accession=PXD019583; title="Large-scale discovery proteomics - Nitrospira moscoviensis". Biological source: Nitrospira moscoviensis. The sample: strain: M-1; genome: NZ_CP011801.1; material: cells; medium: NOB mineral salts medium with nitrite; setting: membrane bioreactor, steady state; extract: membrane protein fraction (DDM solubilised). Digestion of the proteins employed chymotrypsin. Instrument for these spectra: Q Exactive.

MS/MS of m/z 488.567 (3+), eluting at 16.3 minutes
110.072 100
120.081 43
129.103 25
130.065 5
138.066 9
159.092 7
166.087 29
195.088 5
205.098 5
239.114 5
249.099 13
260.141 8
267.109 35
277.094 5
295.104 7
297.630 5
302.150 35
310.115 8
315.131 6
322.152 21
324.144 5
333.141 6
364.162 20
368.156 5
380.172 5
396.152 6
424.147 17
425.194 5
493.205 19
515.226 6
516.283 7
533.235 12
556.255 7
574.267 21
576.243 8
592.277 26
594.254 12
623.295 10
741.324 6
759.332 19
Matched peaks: 166.087 y1, 533.235 y4, 759.332 y6, 380.172 y6 2+, 260.141 b2, 592.277 b6, 515.226 y4-H2O, 741.324 y6-H2O, 574.267 b6-H2O, 239.114 int EH-CO, 249.099 int EH-H2O, 267.109 int EH, 333.141 int TGSS, 364.162 int PEH, 368.156 int HET, 396.152 int EHE, 493.205 int PEHE, 594.254 int PEHET, 110.072 imm H, 120.081 imm F
Peptide: KMTGSSLPEHETF
Confidence: 90%
PTMs: none | Elemental formula: C63H98N16O22S | Calculated mass: 1462.6762 Da | Bond coverage: 5 of 12 | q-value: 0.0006 | Observed mass: 1462.679 Da